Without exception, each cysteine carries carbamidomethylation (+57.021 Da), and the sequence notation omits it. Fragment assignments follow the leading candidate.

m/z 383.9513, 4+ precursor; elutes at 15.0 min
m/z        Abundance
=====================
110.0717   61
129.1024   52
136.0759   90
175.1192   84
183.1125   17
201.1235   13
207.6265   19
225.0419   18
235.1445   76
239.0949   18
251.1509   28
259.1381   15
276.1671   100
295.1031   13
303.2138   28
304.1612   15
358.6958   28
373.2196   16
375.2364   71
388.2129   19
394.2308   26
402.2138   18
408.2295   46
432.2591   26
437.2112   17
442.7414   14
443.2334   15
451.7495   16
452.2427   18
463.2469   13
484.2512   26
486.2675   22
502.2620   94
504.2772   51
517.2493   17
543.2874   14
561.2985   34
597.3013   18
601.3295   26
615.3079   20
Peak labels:
175.1192 → y1
303.2138 → y2
432.2591 → y3
561.2985 → y4
251.1509 → b2
388.2129 → b3
517.2493 → b4
437.2112 → b7^2
207.6265 → y3-H2O^2
543.2874 → y4-H2O
443.2334 → y7-H2O^2
110.0717 → H immonium
What it could be:
1) LHHELENVEEKR (prob. 99%)
Mods: none
Calculated mass: 1531.7743 Da
Bonds covered: 8 of 11
Neutral mass: 1531.776 Da
Order not fixed by the main ion series: L1-H2, L5-N7

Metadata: Species listed for the study: Homo sapiens and Mus musculus. Conditions of this sample: strain: hiPSC-derived induced neurons; material: induced neurons; time: 3 weeks; extract: postsynaptic density fraction. Proteins were proteolysed with trypsin. MS/MS on Q Exactive, fragmentation by HCD.